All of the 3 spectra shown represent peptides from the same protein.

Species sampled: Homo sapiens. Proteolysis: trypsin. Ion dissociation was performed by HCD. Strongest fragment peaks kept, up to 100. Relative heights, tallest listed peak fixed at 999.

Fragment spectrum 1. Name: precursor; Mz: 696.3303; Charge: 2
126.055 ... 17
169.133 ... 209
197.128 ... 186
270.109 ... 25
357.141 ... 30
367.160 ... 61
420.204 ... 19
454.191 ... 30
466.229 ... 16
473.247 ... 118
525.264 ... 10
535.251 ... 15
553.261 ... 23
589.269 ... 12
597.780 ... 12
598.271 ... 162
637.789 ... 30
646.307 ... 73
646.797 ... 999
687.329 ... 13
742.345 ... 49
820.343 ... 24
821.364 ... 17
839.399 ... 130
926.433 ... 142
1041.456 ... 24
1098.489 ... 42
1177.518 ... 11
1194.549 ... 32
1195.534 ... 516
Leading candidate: VPPGDSPPGN(+0.98)GSGPR
Posterior probability: 99%
Lower-ranked matches: nothing close
What each peak is:
mz,ion
169.13,a2
197.13,b2
270.11,int(PGD)
357.14,int(PGDS)
367.16,int(PPGD)
420.20,y9 2+
454.19,int(PPGDS)
466.23,b5
473.25,y5
525.26,a6
535.25,b6-H2O
553.26,b6
589.27,y13-H2O 2+
598.27,y13 2+
637.79,y14-H2O 2+
646.80,y14 2+
687.33,prec-H2O 2+
742.35,y8
839.40,y9
926.43,y10
1041.46,y11
1098.49,y12
1177.52,y13-H2O
1195.53,y13

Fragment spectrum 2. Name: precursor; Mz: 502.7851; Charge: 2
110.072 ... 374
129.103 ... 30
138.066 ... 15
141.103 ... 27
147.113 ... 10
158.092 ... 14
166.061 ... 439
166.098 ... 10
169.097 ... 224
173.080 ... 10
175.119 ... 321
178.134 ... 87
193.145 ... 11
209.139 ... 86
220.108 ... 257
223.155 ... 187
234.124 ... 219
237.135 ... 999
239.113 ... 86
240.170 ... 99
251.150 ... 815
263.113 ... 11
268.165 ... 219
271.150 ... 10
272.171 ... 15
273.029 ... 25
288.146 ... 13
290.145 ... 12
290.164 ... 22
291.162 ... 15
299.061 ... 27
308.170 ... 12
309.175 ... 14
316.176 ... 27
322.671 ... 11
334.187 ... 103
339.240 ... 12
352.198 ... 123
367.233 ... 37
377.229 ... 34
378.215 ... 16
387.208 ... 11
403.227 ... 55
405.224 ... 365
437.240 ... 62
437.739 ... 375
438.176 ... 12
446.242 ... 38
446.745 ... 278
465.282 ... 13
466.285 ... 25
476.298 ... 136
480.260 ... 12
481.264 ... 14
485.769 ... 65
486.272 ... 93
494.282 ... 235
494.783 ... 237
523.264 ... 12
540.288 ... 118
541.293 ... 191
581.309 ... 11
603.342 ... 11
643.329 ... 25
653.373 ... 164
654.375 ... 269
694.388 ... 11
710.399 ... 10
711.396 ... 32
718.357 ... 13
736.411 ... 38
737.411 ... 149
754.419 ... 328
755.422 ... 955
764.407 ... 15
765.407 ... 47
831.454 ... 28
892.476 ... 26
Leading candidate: LHTLHLDR
Posterior probability: 99%
Lower-ranked matches: nothing close
What each peak is:
mz,ion
110.07,imm. H
158.09,y1-NH3
175.12,y1
223.16,a2
251.15,b2
290.15,y2
334.19,b3-H2O
352.20,b3
403.23,y3
437.24,y7-H2O 2+
446.24,y7 2+
465.28,b4
523.26,y4-NH3
540.29,y4
653.37,y5
736.41,y6-H2O
754.42,y6

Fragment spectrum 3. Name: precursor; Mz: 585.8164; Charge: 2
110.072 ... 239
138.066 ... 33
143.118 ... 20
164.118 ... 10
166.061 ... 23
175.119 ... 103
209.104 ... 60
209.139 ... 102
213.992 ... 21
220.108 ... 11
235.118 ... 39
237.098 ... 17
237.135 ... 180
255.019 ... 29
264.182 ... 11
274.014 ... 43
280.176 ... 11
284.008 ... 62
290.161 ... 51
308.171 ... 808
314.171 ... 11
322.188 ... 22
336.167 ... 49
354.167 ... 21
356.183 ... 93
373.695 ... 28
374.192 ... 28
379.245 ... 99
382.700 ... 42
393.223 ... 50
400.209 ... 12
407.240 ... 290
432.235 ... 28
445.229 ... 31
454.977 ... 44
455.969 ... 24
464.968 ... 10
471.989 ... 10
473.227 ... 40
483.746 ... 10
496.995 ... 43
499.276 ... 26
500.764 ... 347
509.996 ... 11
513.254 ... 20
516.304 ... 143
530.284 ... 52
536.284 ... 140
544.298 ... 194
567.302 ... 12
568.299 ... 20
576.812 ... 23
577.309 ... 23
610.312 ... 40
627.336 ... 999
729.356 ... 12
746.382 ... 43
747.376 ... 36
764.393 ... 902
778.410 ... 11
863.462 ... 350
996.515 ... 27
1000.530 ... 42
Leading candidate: VAHVHPHAFR
Posterior probability: 99%
Lower-ranked matches: nothing close
What each peak is:
mz,ion
110.07,imm. H
143.12,a2
175.12,y1
209.10,int(AH)
209.14,int(HV-CO)
235.12,int(HP)
237.14,int(HV)
280.18,a3
290.16,b3-H2O
308.17,b3
314.17,y5 2+
322.19,y2
374.19,int(HVH)
379.25,a4
382.70,y6 2+
393.22,y3
407.24,b4
432.24,y7 2+
445.23,int(AHVH)
500.76,y8 2+
513.25,y4-NH3
516.30,a5
530.28,y4
536.28,y9 2+
544.30,b5
576.81,prec-H2O 2+
577.31,prec-NH3 2+
610.31,y5-NH3
627.34,y5
764.39,y6
778.41,b7
863.46,y7
996.52,b9
1000.53,y8

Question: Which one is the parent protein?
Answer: Reticulon-4 receptor (RTN4R, Q9BZR6).

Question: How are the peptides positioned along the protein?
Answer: LHTLHLDR (132-139), VAHVHPHAFR (214-223), VPPGDSPPGNGSGPR (363-377).

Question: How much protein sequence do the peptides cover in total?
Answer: The coverage comes to 33 of 473 residues, or 7%.